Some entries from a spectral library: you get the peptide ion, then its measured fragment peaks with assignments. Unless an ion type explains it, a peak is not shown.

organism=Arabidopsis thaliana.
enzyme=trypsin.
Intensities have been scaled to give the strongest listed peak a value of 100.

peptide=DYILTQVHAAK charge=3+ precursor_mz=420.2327
251.102:100.0 a2
754.420:47.3 y7
653.375:25.7 y6
199.180:20.4 internal-IL-CO
279.099:20.2 b2
525.314:18.2 y5
426.246:16.8 y4
377.713:16.4 y7^2
434.256:13.7 y8^2
867.502:11.2 y8
289.186:8.2 y3
636.348:8.1 y6-NH3
425.249:7.2 y8-H2O^2
227.175:7.0 internal-IL
187.143:6.6 internal-LT-CO
147.113:6.1 y1
209.103:6.0 internal-HA
230.114:5.6 internal-TQ
215.139:5.1 internal-LT
466.240:4.9 internal-TQVH
318.678:4.2 y6-NH3^2
308.171:4.2 internal-VHA
481.793:4.0 y9-H2O^2
Probability correct: 99%

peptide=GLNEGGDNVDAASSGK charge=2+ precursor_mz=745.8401
1077.479:100.0 y12
635.300:45.5 y7
1020.460:34.5 y11
378.198:31.7 y4
1206.521:27.5 y13
244.093:22.5 internal-NE
449.236:21.8 y5
143.118:20.7 a2
848.409:19.6 y9
520.274:18.5 y6
285.155:15.7 b3
963.438:15.1 y10
736.831:15.0 precursor-H2O^2
734.369:14.3 y8
291.166:12.4 y3
226.082:12.1 internal-NE-H2O
171.113:11.3 b2
216.098:10.1 internal-NE-CO
204.136:9.6 y2
1188.512:9.5 y13-H2O
1059.472:7.4 y12-H2O
414.198:6.8 b4
660.787:6.0 y14^2
397.172:5.1 b4-NH3
301.114:4.3 internal-NEG
386.207:3.5 a4
358.136:3.4 internal-NEGG
283.101:1.9 internal-NEG-H2O
Probability correct: 99%

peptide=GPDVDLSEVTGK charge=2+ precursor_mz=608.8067
848.435:100.0 y8
270.108:86.2 b3
1062.526:40.9 y10
341.183:38.1 a4
947.505:31.7 y9
620.327:31.3 y6
733.409:30.4 y7
305.182:24.5 y3
155.082:22.3 b2
213.087:20.6 internal-PD
580.298:18.8 y11^2
204.136:13.3 y2
369.177:13.0 b4
404.250:13.0 y4
533.296:9.5 y5
187.109:7.7 y2-NH3
484.206:7.4 b5
147.113:7.0 y1
427.183:5.7 internal-PDVD
312.155:5.4 internal-PDV
252.098:5.3 b3-H2O
466.198:4.5 b5-H2O
445.195:4.2 internal-DLSE
215.102:3.8 internal-DV
Probability correct: 99%

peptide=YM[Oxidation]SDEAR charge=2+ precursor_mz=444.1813
577.256:100.0 y5
175.119:42.1 y1
412.184:34.2 precursor-CH4SO^2
660.292:34.1 y6-CH4SO
375.198:25.7 y3
246.155:25.0 y2
158.092:14.4 y1-NH3
559.248:10.7 y5-H2O
490.225:8.8 y4
353.642:4.7 y6-H2O^2
247.108:4.5 b2-CH4SO
Probability correct: 99%

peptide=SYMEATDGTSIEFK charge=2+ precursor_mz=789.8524
223.108:100.0 a2
1068.519:97.9 y10
251.102:80.9 b2
997.480:80.9 y9
1197.561:68.9 y11
896.437:49.7 y8
781.408:48.0 y7
1328.604:46.6 y12
261.090:31.1 internal-ME
294.180:19.0 y2
423.224:18.4 y3
382.143:17.1 b3
1179.556:16.8 y11-H2O
623.343:16.2 y5
233.095:15.5 internal-ME-CO
1050.505:12.2 y10-H2O
332.127:11.9 internal-MEA
405.212:11.5 y3-H2O
536.308:9.8 y4
147.113:8.8 y1
511.187:8.3 b4
724.390:8.3 y6
364.131:4.0 b3-H2O
201.123:3.4 internal-SI
493.175:3.1 b4-H2O
582.222:3.1 b5
173.130:2.7 internal-SI-CO
525.761:2.6 y10-H2O^2
Probability correct: 99%